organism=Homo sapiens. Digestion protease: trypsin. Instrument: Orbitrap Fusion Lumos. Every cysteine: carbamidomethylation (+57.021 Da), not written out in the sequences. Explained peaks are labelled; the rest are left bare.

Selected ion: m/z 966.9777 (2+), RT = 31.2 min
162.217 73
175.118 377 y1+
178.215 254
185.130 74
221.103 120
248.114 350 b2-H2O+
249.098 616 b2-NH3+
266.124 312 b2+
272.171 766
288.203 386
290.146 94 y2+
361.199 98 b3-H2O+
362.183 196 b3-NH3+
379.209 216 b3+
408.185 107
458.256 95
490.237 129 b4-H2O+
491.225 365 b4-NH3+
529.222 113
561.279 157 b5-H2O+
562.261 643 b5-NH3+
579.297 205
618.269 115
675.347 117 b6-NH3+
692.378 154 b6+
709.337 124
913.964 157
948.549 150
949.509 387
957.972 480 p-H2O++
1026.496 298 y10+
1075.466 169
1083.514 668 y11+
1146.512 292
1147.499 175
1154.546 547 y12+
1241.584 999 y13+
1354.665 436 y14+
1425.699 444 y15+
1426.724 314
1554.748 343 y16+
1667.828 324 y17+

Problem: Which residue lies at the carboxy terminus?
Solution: The residue is arginine (R).

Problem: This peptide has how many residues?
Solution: Its length is 19 residues.

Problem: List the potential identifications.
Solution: QHLEALSAGPGTSGSHLDR
Confidence in the match: firm, 99%
Other contenders: -

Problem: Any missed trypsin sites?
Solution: No missed cleavages.

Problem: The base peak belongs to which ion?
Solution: Identity of m/z 1241.584: y13+ - the last 13 residues (SAGPGTSGSHLDR), charge 1+.